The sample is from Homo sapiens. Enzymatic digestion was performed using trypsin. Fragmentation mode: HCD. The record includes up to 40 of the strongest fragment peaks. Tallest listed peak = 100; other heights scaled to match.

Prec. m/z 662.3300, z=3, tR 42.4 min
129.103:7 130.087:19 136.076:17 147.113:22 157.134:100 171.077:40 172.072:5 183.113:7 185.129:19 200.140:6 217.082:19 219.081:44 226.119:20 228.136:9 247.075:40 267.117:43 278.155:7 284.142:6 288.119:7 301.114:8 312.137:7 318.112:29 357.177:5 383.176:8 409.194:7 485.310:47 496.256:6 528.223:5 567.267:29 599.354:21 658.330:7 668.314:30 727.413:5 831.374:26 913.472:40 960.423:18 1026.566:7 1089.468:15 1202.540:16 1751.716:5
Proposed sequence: DMALNIGN[Deamidated]EIDAQNPQIK (low); else DMALNIGNEIDAQNPQIK via the M+1 peak (very low); else DMALN[Deamidated]IGNEIDAQNPQIK (very low)
Protein: Synaptosomal-associated protein 23 (SNAP23, O00161) | Species: Homo sapiens | Measured neutral mass: 1983.968 Da
Fragment assignments, taking the likeliest candidate: 129.103 (y1-18), 130.087 (y1-17), 147.113 (y1), 219.081 (a2), 247.075 (b2), 318.112 (b3), 485.310 (y4), 599.354 (y5), 658.330 (b6), 727.413 (y6), 913.472 (y8), 1026.566 (y9)